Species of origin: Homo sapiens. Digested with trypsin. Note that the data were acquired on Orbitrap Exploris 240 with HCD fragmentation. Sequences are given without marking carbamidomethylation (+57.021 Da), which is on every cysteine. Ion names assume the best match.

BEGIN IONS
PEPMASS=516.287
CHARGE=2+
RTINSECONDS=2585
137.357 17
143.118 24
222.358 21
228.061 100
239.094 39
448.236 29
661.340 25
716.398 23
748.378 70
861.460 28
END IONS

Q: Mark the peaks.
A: 748.378 = y6+ | 448.236 = y3+ | 861.460 = y7+ | 661.340 = y5+ | 143.118 = a2+

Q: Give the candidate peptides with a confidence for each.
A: GLLSNVLCR
Estimated confidence: secure
Alternatives: none

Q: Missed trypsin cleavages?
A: No site was missed.